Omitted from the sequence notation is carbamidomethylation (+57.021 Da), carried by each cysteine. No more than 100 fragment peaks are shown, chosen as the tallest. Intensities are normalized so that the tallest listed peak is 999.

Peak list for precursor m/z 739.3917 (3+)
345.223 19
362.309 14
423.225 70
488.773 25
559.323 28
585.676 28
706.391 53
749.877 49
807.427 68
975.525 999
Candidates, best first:
  DLVNTPPLDLYPATFVDAVR [good]
Elemental formula: C102H158N24O31
Calculated mass: 2215.1525 Da
Precursor mass error: +0.4 ppm
Intensity explained: 91%
Bond coverage: 5 of 19
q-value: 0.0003
Explained peaks: y3 at 345.22, internal PPLD at 423.23, y5 at 559.32, y6 at 706.39, y7 at 807.43, y9 at 975.53

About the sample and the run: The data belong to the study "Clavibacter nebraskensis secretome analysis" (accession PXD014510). Taxon: Clavibacter nebraskensis NCPPB 2581. Sample conditions: material: bacterial secretome; strain: DOAB232 (weakly aggressive); medium: tomato xylem sap (non-host). The protein sample was treated with trypsin for digestion. Mass spectrometer used: Q Exactive.